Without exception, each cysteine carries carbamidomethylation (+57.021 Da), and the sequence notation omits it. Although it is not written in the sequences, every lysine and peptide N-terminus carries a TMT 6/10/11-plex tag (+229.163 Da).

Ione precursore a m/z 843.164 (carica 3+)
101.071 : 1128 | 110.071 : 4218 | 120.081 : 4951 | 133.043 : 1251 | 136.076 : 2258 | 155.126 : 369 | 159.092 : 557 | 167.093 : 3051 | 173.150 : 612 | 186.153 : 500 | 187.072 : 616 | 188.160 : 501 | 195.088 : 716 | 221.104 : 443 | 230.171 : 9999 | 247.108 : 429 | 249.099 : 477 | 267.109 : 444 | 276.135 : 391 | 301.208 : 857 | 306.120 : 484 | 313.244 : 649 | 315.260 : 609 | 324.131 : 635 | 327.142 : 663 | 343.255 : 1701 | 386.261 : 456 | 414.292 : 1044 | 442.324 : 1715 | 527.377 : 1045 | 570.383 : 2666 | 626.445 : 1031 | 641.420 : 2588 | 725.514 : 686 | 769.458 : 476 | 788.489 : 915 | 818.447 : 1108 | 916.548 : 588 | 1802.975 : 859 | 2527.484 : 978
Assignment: ALIVVPCAEGKIPEESK (90%)
Modifications: only the fixed ones | Formula: C105[13C]12H198N23[15N]3O32S | Theoretical neutral mass: 2526.4700 Da | Cleavages seen: 6 of 16 | From protein: Isoform 2 of Splicing regulatory glutamine/lysine-rich protein 1 (SREK1, Q8WXA9-2) | Residues: 90-106 | Neutral mass: 2526.470 Da
Ion assignments: y5 818.447, y12 1802.975, b1 301.208, b2 414.292, b3 527.377, b4 626.445, b5 725.514, parent 2527.484, immonium C(cam) 133.043, cleaved tag 230.171

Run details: The sample was obtained from Homo sapiens. Experimental condition: strain: iPSC line with NKX2-1 GFP and SFTPC tdTomato reporters; material: iPSC-derived alveolar epithelial type 2 cells; genotype: doxycycline-inducible KRAS G12D in AAVS1; extract: whole proteome; tmt mix: doxycycline vs vehicle. Protein cleavage by trypsin. Note that the instrument was Q Exactive HF-X. Charge deconvolution was applied to those fragments whose charge was readable.